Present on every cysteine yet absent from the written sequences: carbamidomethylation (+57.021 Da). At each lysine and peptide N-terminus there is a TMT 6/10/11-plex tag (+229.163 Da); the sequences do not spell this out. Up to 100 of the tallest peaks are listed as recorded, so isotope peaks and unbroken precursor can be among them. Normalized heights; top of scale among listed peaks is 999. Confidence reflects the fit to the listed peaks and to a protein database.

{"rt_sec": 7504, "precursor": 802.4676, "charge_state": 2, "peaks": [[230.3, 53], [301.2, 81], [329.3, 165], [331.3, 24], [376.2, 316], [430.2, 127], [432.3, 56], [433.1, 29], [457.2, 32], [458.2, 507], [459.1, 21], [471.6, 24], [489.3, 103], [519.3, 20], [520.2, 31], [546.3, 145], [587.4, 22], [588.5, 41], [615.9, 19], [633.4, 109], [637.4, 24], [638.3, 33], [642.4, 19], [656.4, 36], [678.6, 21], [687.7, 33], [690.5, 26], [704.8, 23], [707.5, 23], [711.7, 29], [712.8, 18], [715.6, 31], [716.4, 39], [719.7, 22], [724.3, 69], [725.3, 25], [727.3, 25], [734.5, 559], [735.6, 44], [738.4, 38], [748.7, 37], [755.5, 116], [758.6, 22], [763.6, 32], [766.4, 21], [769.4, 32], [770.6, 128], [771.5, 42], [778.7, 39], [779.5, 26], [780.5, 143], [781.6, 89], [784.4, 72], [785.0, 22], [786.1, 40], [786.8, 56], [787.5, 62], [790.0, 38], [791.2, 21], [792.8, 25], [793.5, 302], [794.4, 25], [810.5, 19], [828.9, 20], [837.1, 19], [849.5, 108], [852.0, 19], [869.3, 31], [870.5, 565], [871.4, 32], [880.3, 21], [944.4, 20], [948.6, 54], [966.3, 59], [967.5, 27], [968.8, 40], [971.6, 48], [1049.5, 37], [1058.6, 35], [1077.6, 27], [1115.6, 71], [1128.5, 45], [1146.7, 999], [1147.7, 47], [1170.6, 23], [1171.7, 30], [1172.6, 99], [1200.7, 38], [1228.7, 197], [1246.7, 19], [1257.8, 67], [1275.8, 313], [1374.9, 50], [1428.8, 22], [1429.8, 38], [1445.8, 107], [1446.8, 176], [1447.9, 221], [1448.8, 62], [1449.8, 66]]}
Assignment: VEPTVDTSGIK - 99%
Modified residues: only the fixed ones
Chemical formula: C65[13C]8H124N14[15N]2O23
Calculated mass: 1602.9234 Da
Precursor error: -1.7 ppm
Intensity explained: 63%
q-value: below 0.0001
From protein: Filamin B (Flnb, A0A0G2JXT8)
Taxon: Rattus norvegicus
Residues whose order the peaks leave open: none
Annotation:
m/z 376.2: y1 +K
m/z 489.3: y2 +I
m/z 546.3: y3 +G
m/z 633.4: y4 +S
m/z 734.5: y5 +T
m/z 849.5: y6 +D
m/z 948.6: y7 +V
m/z 1049.5: y8 +T
m/z 1146.7: y9 +P
m/z 1275.8: y10 +E
m/z 329.3: b1 +V
m/z 458.2: b2 +E
m/z 656.4: b4 +PT
m/z 755.5: b5 +V
m/z 870.5: b6 +D
m/z 971.6: b7 +T
m/z 1058.6: b8 +S
m/z 1115.6: b9 +G
m/z 1228.7: b10 +I
m/z 716.4: y5-H2O
m/z 1257.8: y10-H2O
m/z 301.2: a1
m/z 430.2: a2
m/z 1200.7: a10
m/z 793.5: precursor-H2O 2+
m/z 459.1: b2 M+1
m/z 735.6: y5 M+1
m/z 871.4: b6 M+1
m/z 1147.7: y9 M+1

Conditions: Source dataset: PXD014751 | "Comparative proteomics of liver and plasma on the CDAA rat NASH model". The sample analysed here came from Rattus norvegicus. Sample conditions: strain: Han Wistar (RjHan:WI); time: 12 weeks on diet; diet: CDAA and CSAA animals mixed in one TMT plex. Proteolysis: trypsin. Acquired on Orbitrap Fusion Lumos with CID. The fragment scans are low resolution (about ±0.5 m/z).